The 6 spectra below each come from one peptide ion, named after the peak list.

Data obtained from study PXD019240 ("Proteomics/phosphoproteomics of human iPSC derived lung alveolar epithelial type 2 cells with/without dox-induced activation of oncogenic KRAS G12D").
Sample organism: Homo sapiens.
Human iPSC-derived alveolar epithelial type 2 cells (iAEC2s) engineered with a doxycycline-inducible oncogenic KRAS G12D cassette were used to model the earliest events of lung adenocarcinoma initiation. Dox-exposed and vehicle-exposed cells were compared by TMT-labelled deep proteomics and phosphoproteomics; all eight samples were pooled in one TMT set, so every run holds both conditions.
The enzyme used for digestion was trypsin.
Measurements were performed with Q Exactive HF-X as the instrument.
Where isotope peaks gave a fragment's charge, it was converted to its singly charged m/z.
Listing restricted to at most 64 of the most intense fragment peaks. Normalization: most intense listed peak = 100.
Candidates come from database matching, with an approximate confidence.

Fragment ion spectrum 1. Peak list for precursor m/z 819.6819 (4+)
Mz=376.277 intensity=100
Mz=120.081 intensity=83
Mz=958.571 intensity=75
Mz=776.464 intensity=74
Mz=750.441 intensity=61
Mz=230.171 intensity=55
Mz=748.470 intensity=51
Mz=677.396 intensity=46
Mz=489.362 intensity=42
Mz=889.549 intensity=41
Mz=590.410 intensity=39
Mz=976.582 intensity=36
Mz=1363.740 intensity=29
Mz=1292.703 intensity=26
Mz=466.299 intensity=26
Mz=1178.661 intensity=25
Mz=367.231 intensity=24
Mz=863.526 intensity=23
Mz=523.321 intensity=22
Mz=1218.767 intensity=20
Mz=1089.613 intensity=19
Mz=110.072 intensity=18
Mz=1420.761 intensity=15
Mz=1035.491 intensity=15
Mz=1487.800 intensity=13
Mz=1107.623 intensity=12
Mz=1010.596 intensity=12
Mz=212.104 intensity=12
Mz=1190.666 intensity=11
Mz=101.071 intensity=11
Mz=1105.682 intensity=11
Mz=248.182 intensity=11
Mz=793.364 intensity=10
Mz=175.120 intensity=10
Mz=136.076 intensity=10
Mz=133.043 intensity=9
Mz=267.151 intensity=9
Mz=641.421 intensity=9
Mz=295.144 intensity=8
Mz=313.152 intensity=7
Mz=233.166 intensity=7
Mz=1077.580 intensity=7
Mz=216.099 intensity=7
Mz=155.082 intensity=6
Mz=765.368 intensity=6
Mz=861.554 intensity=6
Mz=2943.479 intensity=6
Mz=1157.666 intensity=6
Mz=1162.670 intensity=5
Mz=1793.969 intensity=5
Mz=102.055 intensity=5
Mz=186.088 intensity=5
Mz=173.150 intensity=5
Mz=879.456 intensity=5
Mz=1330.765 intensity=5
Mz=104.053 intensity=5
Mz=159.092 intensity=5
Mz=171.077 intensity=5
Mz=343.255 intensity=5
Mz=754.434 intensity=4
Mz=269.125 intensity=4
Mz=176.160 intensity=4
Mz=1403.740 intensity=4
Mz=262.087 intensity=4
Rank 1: [TMT6plex]-HVGPGVLSMANAGPNTNGSQFFIC[Carbamidomethyl]TIK[TMT6plex]
Match confidence: 0.99
Annotated peaks: 101.071 (Q immonium), 104.053 (M immonium), 110.072 (H immonium), 120.081 (F immonium), 133.043 (C(cam) immonium), 155.082 (int GP), 186.088 (int AN), 212.104 (int PN), 216.099 (int NT), 230.171 (cleaved tag), 262.087 (int C[Carbamidomethyl]T), 267.151 (int FF-CO), 269.125 (int GPN), 295.144 (int FF), 313.152 (int PNT), 367.231 (b1), 376.277 (y1), 466.299 (b2), 489.362 (y2), 523.321 (b3), 590.410 (y3), 677.396 (b5), 748.470 (a6), 750.441 (y4), 776.464 (b6), 861.554 (a7), 863.526 (y5), 889.549 (b7), 958.571 (b8-H2O), 976.582 (b8), 1010.596 (y6), 1089.613 (b9-H2O), 1107.623 (b9), 1157.666 (y7), 1178.661 (b10), 1292.703 (b11), 1363.740 (b12), 1403.740 (b13-NH3), 1420.761 (b13)

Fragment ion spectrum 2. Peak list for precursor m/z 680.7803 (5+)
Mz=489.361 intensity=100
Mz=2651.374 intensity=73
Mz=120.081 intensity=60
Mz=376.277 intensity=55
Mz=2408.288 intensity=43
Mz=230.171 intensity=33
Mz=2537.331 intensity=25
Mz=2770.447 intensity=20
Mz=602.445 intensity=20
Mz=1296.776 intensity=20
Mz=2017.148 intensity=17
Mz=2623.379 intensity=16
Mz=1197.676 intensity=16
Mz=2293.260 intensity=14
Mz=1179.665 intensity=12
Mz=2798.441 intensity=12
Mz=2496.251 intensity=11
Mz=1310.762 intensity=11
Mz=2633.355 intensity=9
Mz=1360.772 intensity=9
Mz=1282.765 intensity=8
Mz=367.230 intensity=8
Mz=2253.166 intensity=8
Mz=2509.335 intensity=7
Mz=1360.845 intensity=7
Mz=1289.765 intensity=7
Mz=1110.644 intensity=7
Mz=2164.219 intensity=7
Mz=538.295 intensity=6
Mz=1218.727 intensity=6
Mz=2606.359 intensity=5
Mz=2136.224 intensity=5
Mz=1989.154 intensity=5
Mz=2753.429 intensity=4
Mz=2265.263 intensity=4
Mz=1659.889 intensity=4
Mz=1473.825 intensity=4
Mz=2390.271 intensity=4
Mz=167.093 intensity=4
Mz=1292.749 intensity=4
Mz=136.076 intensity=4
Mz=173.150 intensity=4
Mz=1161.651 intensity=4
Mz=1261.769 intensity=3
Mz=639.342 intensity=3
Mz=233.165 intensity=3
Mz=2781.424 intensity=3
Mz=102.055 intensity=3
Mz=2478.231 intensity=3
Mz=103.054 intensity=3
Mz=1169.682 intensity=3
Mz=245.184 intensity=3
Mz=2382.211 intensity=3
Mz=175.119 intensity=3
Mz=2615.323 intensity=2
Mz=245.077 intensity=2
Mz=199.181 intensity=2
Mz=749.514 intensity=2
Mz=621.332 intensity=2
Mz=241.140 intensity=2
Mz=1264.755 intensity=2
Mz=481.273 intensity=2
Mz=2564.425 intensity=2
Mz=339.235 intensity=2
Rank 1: [TMT6plex]-HNGTGGK[TMT6plex]SIYGEK[TMT6plex]FEDENFILK[TMT6plex]
Match confidence: 0.99
Annotated peaks: 102.055 (E immonium), 120.081 (F immonium), 136.076 (Y immonium), 230.171 (cleaved tag), 241.140 (b2^2+), 245.077 (int ED), 245.184 (y2^2+), 339.235 (a1), 367.230 (b1), 376.277 (y1), 481.273 (b2), 489.361 (y2), 538.295 (b3), 602.445 (y3), 621.332 (b4-H2O), 639.342 (b4), 749.514 (y4), 1110.644 (b7), 1169.682 (a8), 1179.665 (b8-H2O), 1197.676 (b8), 1282.765 (a9), 1292.749 (b9-H2O), 1310.762 (b9), 1473.825 (b10), 1659.889 (b12), 1989.154 (a13), 2017.148 (b13), 2136.224 (a14), 2164.219 (b14), 2265.263 (a15), 2293.260 (b15), 2390.271 (b16-H2O), 2408.288 (b16), 2509.335 (a17), 2537.331 (b17), 2623.379 (a18), 2633.355 (b18-H2O), 2651.374 (b18), 2770.447 (a19), 2781.424 (b19-NH3), 2798.441 (b19)

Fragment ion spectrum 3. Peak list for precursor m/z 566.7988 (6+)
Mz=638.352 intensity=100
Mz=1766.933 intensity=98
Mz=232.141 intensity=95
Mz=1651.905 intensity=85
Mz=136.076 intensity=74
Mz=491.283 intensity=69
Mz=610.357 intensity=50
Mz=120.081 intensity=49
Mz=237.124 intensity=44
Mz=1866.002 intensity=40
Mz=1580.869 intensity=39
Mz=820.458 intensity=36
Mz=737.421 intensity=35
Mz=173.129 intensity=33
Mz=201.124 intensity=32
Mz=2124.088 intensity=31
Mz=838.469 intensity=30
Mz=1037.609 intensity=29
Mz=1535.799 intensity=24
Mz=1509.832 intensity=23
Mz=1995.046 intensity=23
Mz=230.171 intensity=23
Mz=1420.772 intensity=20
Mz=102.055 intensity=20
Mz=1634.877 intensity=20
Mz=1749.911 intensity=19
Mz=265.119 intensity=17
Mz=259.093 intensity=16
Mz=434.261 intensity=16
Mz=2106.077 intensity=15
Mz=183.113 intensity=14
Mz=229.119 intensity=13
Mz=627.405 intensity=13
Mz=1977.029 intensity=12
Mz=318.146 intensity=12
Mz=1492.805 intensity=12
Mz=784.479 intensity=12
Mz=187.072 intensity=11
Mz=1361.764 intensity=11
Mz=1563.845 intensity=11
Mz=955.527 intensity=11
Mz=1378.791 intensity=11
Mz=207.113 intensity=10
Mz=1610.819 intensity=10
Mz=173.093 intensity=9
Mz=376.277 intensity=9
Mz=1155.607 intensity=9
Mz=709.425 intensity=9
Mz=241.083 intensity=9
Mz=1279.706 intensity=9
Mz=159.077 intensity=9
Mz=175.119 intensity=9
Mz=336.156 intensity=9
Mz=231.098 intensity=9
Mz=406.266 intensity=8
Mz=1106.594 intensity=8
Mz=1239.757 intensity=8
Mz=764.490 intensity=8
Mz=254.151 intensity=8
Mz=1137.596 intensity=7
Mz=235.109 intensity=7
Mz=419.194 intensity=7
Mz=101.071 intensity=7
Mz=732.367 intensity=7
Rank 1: [TMT6plex]-GFGFVTYATVEEVDAAMNARPHK[TMT6plex]VDGR
Match confidence: 0.99
Annotated peaks: 102.055 (E immonium), 120.081 (F immonium), 136.076 (Y immonium), 159.077 (int DA-CO), 173.093 (int AT), 173.129 (int VT-CO), 175.119 (y1), 183.113 (int VT-H2O), 187.072 (int DA), 201.124 (int VT), 207.113 (int YA-CO), 229.119 (int VE), 230.171 (cleaved tag), 231.098 (int EE-CO), 232.141 (y2), 235.109 (int YA), 237.124 (int TY-CO), 241.083 (int EE-H2O), 259.093 (int EE), 265.119 (int TY), 318.146 (int TYA-H2O), 336.156 (int TYA), 406.266 (a2), 434.261 (b2), 491.283 (b3), 610.357 (a4), 638.352 (b4), 709.425 (a5), 737.421 (b5), 820.458 (b6-H2O), 838.469 (b6), 1037.609 (y7), 1155.607 (b9-H2O), 1361.764 (y10-NH3), 1378.791 (y10), 1492.805 (y11-NH3), 1509.832 (y11), 1563.845 (y12-NH3), 1580.869 (y12), 1634.877 (y13-NH3), 1651.905 (y13), 1749.911 (y14-NH3), 1766.933 (y14), 1866.002 (y15), 1977.029 (y16-H2O), 1995.046 (y16), 2106.077 (y17-H2O), 2124.088 (y17)

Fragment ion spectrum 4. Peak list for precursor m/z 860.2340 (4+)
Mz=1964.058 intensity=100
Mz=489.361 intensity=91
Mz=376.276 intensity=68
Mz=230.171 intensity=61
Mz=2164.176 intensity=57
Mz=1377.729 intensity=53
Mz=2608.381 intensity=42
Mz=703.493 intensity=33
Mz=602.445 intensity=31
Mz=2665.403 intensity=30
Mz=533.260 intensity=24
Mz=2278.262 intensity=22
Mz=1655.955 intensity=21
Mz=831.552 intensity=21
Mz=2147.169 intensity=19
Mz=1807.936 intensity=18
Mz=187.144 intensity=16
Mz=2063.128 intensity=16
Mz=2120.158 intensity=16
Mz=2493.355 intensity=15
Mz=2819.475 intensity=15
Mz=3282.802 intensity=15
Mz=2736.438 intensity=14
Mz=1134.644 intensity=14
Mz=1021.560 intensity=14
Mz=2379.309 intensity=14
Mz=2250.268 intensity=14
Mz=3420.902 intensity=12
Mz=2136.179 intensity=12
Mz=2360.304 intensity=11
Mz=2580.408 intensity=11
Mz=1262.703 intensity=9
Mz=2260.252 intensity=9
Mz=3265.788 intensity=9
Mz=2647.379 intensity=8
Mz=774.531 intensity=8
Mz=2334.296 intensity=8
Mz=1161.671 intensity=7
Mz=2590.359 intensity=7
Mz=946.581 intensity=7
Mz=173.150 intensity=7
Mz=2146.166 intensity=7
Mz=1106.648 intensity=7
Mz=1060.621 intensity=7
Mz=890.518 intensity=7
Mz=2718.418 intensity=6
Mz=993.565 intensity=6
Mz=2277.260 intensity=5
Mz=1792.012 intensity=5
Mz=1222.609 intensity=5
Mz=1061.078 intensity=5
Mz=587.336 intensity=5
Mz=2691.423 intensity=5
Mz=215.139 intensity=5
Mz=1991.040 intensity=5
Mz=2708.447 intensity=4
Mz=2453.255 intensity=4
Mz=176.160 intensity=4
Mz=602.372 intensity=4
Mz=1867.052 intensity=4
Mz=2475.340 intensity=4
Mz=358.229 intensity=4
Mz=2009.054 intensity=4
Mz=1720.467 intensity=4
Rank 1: [TMT6plex]-GMDK[TMT6plex]MIQDGK[TMT6plex]GDVTITNDGATILK[TMT6plex]
Match confidence: 0.99
Annotated peaks: 187.144 (int TI-CO), 215.139 (int TI), 230.171 (cleaved tag), 376.276 (y1), 489.361 (y2), 533.260 (b3), 587.336 (int DGK[TMT6plex]G), 602.445 (y3), 703.493 (y4), 774.531 (y5), 831.552 (y6), 890.518 (b4), 946.581 (y7), 993.565 (a5), 1021.560 (b5), 1060.621 (y8), 1106.648 (a6), 1134.644 (b6), 1161.671 (y9), 1262.703 (b7), 1377.729 (b8), 1792.012 (b10), 1964.058 (b12), 2063.128 (b13), 2136.179 (a14), 2146.166 (b14-H2O), 2164.176 (b14), 2260.252 (b15-NH3), 2277.260 (b15), 2360.304 (b16-H2O), 2475.340 (b17-NH3), 2590.359 (b18-NH3), 2647.379 (b19-NH3), 2718.418 (b20-NH3), 2819.475 (b21-NH3)

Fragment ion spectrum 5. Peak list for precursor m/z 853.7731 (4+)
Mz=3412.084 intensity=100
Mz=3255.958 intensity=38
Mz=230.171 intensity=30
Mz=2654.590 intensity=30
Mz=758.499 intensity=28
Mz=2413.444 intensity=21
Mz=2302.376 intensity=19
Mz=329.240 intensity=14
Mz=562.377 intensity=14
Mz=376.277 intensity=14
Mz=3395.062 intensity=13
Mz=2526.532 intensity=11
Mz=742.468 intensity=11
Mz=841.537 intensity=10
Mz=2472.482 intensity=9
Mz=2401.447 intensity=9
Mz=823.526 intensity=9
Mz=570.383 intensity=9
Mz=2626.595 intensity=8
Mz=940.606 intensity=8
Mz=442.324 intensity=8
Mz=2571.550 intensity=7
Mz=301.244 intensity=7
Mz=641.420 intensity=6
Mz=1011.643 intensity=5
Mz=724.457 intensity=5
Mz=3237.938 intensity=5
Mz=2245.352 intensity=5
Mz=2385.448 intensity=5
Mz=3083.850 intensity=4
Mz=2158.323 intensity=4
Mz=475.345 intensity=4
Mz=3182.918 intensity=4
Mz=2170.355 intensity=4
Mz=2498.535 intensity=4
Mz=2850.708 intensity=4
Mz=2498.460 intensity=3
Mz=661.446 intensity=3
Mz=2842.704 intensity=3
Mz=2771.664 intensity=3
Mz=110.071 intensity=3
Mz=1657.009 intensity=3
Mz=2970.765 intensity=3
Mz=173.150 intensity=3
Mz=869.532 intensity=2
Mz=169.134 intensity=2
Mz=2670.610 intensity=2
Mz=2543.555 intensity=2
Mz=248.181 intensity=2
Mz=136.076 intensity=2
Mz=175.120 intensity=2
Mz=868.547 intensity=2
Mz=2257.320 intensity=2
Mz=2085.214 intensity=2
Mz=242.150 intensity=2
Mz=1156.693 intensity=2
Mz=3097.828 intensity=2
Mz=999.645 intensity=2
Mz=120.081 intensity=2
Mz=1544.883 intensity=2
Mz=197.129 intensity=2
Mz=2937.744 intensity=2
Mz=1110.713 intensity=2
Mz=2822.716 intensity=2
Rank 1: [TMT6plex]-VLQATVVAVGSGSK[TMT6plex]GK[TMT6plex]GGEIQPVSVK[TMT6plex]
Match confidence: 0.99
Annotated peaks: 169.134 (int PV-CO), 197.129 (int PV), 230.171 (cleaved tag), 242.150 (int LQ), 301.244 (a1), 329.240 (b1), 376.277 (y1), 442.324 (b2), 475.345 (y2), 562.377 (y3), 570.383 (b3), 641.420 (b4), 661.446 (y4), 724.457 (b5-H2O), 742.468 (b5), 758.499 (y5), 823.526 (b6-H2O), 841.537 (b6), 868.547 (y6-H2O), 869.532 (y6-NH3), 940.606 (b7), 999.645 (y7), 1011.643 (b8), 1110.713 (b9), 1657.009 (y12), 2158.323 (y15), 2170.355 (b16), 2245.352 (y16), 2302.376 (y17), 2385.448 (a19), 2401.447 (y18), 2413.444 (b19), 2472.482 (y19), 2498.535 (a20), 2526.532 (b20), 2571.550 (y20), 2626.595 (a21), 2654.590 (b21), 2670.610 (y21), 2771.664 (y22), 2822.716 (a23), 2842.704 (y23), 2850.708 (b23), 2937.744 (b24), 2970.765 (y24), 3083.850 (y25), 3412.084 (p)

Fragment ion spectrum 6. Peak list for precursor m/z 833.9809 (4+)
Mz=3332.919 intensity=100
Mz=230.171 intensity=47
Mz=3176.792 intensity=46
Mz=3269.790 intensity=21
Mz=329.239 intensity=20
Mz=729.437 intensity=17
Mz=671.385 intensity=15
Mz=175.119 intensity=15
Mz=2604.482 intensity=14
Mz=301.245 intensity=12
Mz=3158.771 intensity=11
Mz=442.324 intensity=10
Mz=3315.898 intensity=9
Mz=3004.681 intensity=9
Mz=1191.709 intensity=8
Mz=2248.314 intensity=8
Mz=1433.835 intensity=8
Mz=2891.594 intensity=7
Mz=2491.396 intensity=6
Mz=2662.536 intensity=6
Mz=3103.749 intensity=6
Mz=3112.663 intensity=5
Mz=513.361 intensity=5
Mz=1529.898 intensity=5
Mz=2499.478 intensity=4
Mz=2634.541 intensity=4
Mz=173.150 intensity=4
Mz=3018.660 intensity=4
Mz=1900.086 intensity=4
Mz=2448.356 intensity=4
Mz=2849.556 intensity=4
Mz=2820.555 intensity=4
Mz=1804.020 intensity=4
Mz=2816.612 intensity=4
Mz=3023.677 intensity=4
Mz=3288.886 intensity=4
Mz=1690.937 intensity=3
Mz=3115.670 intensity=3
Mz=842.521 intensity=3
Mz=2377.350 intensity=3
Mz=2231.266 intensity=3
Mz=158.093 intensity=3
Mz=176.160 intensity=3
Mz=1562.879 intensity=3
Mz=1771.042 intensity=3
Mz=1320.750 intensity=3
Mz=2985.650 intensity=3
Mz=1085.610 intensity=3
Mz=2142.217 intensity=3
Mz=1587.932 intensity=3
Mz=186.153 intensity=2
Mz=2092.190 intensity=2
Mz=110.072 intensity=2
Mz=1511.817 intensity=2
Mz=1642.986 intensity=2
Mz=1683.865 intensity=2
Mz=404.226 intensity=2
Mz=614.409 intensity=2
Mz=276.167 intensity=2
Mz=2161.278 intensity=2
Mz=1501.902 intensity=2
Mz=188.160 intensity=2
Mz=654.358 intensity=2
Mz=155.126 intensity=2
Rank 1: [TMT6plex]-VIATDINESK[TMT6plex]LQELEK[TMT6plex]YPGIQTR
Match confidence: 0.99
Annotated peaks: 158.093 (y1-NH3), 175.119 (y1), 230.171 (cleaved tag), 276.167 (y2), 301.245 (a1), 329.239 (b1), 404.226 (y3), 442.324 (b2), 513.361 (b3), 614.409 (b4), 654.358 (y6-NH3), 671.385 (y6), 729.437 (b5), 842.521 (b6), 1085.610 (b8), 1191.709 (y8), 1320.750 (y9), 1433.835 (y10), 1501.902 (a10), 1529.898 (b10), 1562.879 (y11), 1642.986 (b11), 1690.937 (y12), 1771.042 (b12), 1804.020 (y13), 1900.086 (b13), 2142.217 (b15), 2161.278 (y14), 2248.314 (y15), 2377.350 (y16), 2491.396 (y17), 2499.478 (b16), 2604.482 (y18), 2634.541 (a17), 2662.536 (b17), 2816.612 (b19), 2820.555 (y20), 2891.594 (y21), 3004.681 (y22), 3332.919 (p)